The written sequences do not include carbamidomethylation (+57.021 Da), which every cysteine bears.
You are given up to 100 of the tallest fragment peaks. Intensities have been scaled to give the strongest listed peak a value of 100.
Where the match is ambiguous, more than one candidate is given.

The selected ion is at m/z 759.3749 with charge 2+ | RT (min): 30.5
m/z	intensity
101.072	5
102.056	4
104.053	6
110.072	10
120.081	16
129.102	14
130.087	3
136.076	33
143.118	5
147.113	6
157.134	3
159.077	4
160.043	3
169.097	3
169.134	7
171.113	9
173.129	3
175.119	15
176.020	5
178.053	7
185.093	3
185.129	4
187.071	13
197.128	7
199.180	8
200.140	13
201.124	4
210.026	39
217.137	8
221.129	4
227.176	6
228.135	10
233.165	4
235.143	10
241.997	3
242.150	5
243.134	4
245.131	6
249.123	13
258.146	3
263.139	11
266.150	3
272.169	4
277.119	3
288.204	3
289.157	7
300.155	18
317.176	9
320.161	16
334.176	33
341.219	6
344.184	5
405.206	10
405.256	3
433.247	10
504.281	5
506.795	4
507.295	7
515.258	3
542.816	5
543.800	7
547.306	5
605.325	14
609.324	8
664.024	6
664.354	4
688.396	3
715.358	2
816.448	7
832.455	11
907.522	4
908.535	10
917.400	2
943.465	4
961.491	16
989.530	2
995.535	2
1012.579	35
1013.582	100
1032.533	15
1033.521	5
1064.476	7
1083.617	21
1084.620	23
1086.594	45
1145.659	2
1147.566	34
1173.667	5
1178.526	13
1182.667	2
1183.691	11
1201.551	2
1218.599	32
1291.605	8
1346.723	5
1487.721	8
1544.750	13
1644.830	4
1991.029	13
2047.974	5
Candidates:
1. DALADAENISETLR 99%
Modifications: none
Formula: C62H104N18O26
Calculated monoisotopic mass: 1516.7369 Da
Error: -1.1 ppm
Matched intensity: 18%
Cleavages seen: 9 of 13
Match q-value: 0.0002
Observed mass: 1516.735 Da
Residues whose order the peaks leave open: D1-A2, N8-I9, S10-T12
Peak identities: 102.056: imm(E) | 159.077: a2 | 175.119: y1 | 187.071: b2 | 288.204: y2 | 300.155: b3 | 605.325: y5 | 832.455: y7 | 961.491: y8 | 1032.533: y9 | 1147.566: y10 | 1218.599: y11

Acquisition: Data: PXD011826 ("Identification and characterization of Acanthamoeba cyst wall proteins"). Species: Acanthamoeba castellanii str. Neff. Recorded for this sample: strain: Neff; material: purified mature cyst walls. Cleaved with trypsin.